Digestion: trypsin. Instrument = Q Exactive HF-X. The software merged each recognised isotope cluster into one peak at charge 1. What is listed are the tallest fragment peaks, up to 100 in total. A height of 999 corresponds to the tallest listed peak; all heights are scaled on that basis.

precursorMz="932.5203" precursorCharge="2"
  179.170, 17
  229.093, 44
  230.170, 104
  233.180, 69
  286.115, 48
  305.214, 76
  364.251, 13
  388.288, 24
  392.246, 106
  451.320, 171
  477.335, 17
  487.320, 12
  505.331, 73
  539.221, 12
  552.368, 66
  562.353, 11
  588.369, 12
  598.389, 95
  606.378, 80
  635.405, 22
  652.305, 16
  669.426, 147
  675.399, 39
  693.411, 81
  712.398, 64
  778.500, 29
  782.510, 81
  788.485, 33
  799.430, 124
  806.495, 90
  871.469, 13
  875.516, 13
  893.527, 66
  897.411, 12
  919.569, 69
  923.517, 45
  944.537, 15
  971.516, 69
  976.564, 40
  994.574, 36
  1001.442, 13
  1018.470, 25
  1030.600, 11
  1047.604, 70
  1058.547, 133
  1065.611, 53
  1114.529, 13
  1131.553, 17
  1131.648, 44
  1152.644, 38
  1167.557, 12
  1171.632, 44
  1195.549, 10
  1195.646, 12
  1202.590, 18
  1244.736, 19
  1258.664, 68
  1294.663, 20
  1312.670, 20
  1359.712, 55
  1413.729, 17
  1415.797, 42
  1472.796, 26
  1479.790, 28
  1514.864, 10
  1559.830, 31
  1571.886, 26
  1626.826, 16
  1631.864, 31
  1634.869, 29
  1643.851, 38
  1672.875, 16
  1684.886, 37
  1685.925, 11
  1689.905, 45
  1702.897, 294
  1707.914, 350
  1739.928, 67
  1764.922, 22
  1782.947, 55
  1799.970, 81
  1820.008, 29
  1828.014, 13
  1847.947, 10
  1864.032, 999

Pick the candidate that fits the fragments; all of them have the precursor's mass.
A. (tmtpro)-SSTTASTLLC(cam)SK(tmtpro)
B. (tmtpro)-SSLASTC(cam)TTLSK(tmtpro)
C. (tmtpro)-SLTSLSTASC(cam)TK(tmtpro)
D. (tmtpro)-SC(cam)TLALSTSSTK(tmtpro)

Answer: C

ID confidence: secure, 99%
Labelled peaks:
305.214  whole tag
364.251  a1
392.246  b1
451.320  y1
477.335  a2
487.320  b2-H2O
505.331  b2
552.368  y2
588.369  b3-H2O
606.378  b3
675.399  b4-H2O
693.411  b4
712.398  y3
778.500  a5
788.485  b5-H2O
799.430  y4
806.495  b5
875.516  b6-H2O
893.527  b6
923.517  precursor-H2O^2+
971.516  y6
976.564  b7-H2O
994.574  b7
1047.604  b8-H2O
1058.547  y7
1065.611  b8
1152.644  b9
1171.632  y8
1258.664  y9
1294.663  b10-H2O
1312.670  b10
1359.712  y10
1413.729  b11
1472.796  y11
1864.032  precursor